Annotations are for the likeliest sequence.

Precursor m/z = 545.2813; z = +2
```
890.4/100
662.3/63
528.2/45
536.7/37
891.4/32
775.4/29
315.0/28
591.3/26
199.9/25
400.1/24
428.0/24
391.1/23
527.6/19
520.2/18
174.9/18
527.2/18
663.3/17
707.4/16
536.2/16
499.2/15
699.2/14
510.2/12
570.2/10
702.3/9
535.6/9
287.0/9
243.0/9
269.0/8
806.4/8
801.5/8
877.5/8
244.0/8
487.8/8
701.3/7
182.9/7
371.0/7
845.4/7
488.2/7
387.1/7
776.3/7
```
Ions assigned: {"182.9": "b2-NH3", "287.0": "a3", "315.0": "b3", "391.1": "y3", "400.1": "a4", "428.0": "b4", "499.2": "b5", "520.2": "y4", "536.7": "p-H2O++", "570.2": "b6", "591.3": "y5", "662.3": "y6", "663.3": "y6 isotope", "699.2": "b7", "775.4": "y7", "776.3": "y7 isotope", "890.4": "y8", "891.4": "y8 isotope"}
Leading candidate: AQDIAAEPFK
Probability correct: 99%
Modifications: none
Formula: C49H76N12O16
Monoisotopic mass: 1088.5502 Da
Backbone bonds with an ion: 6 of 9
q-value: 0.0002
Observed mass: 1088.548 Da
Order not shown by the fragments: A1-Q2, P8-K10

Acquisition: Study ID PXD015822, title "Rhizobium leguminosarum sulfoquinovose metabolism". The sample originates from Rhizobium cf. leguminosarum. The study examines how Rhizobium leguminosarum metabolises sulfoquinovose by comparing whole-cell proteomes of cultures grown with and without sulfoquinovose. Five biological replicates per growth condition were analysed by label-free quantification. Recorded for this sample: material: whole cell lysate; treatment: sulfoquinovose. Enzyme: trypsin. The instrument in this experiment was LTQ Orbitrap Elite; ions were fragmented by CID. Low-resolution MS/MS; allow 0.5 m/z on fragment masses.